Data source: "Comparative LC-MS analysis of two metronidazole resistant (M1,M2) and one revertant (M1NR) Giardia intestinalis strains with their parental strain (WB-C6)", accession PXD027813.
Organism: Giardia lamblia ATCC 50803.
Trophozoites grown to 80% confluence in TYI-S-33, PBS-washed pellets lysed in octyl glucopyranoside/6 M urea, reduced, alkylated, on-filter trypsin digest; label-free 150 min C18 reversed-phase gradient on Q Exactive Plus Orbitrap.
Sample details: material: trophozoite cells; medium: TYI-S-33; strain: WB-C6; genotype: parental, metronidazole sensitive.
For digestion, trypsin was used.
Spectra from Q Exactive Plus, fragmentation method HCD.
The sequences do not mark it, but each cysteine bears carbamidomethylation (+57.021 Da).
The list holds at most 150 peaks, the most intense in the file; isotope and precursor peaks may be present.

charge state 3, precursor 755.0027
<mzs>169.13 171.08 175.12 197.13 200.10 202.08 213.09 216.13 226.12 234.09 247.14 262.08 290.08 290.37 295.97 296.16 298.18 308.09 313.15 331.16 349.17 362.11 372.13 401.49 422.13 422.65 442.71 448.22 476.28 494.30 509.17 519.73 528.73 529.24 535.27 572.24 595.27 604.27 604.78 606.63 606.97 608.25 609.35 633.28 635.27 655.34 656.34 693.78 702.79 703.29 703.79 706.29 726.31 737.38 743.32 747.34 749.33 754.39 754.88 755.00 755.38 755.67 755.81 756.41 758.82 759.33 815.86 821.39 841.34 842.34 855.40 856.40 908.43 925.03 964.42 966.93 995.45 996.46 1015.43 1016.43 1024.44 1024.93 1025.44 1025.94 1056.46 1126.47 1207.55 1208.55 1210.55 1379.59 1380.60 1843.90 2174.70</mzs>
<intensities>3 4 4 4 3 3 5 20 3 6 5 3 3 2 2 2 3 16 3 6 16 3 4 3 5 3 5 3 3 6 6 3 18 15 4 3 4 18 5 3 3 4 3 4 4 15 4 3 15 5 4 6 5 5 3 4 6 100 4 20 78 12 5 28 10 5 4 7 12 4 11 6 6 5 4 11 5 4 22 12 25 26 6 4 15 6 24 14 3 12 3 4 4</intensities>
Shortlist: {"SKDSESIHGDPDSSANTSVSDK": "high, 90%"}
Chemical formula: C89H143N27O42
Intensity explained: 37%
Bonds covered: 10 of 21
Source protein: Uncharacterized protein (GL50803_00137746, A8B2Q6)
Location: 113-134
Organism: Giardia intestinalis
Measured neutral mass: 2261.986 Da
Order not fixed by the main ion series: S1-K2, S4-I7, G9-D10, P11-D12, A15-T17, S18-V19, S20-K22
Explained peaks:
1024.44	y20++
1207.55	y12
1015.43	y20-H2O++
755.00	prec+++
216.13	b2
604.27	y12++
528.73	b10++
349.17	y3
529.24	b10++ isotope
1056.46	b10
1208.55	y12 isotope
1379.59	y14
966.93	y19++
758.82	y15++
821.39	y8
749.33	prec-NH3+++
331.16	b3
908.43	y9
213.09	internal DP
442.71	b8++
759.33	y15++ isotope
995.45	y10
595.27	y12-H2O++
747.34	b7
996.46	y10 isotope
535.27	y5
1380.60	y14 isotope
519.73	b10-H2O++
313.15	b3-H2O